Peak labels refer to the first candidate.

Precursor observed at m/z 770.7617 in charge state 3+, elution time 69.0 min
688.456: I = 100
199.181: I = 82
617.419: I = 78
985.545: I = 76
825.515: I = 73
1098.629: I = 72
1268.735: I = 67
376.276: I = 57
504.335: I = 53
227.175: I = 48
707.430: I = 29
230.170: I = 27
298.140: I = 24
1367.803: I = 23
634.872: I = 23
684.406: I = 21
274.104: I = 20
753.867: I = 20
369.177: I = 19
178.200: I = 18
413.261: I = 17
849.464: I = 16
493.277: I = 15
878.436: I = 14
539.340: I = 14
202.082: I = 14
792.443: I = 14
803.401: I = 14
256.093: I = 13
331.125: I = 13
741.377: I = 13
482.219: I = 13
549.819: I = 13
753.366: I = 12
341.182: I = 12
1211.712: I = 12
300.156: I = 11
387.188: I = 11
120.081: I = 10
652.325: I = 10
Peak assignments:
  376.276 y1 +K[TMT6plex]
  504.335 y2 +Q
  617.419 y3 +L
  688.456 y4 +A
  825.515 y5 +H
  413.261 y5^2+
  985.545 y6 +C[Carbamidomethyl]
  493.277 y6^2+
  1098.629 y7 +L
  549.819 y7^2+
  1211.712 y8 +I
  1268.735 y9 +G
  634.872 y9^2+
  1367.803 y10 +V
  684.406 y10^2+
  792.443 y12^2+ +SE
  849.464 y13^2+ +N
  227.175 b2 +IL
  803.401 b15-NH3^2+
  199.181 a2
  202.082 internal NS
  256.093 internal ADS-H2O
  274.104 internal ADS
  300.156 internal LAD
  331.125 internal NSE
  387.188 internal LADS
  482.219 internal LC[Carbamidomethyl]HA
  230.170 intact tag
Best candidate: ILADSINSEVGILC[Carbamidomethyl]HALQK[TMT6plex], confident, 99%
PTMs: carbamidomethylation on C14 and a TMT 6/10/11-plex tag on K19; Chemical formula: C98[13C]4H173N26[15N]O31S; Share of listed intensity explained: 84%; From protein: Phenylalanine-4-hydroxylase (Pah, P16331); Residues: 432-450; Observed mass: 2309.263 Da; Residues whose order the peaks leave open: A3-I6, S8-E9

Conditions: Source species: Mus musculus. Experimental condition: run type: fraction series; material: liver; genotype: Hlcs floxed; time: 24 h fasted; tmt mix: eGFP-injected control and iCre-injected Hlcs liver knockout; fraction: 6. Enzyme used for proteolysis: trypsin. How were the spectra acquired? On Orbitrap Fusion Lumos, using HCD.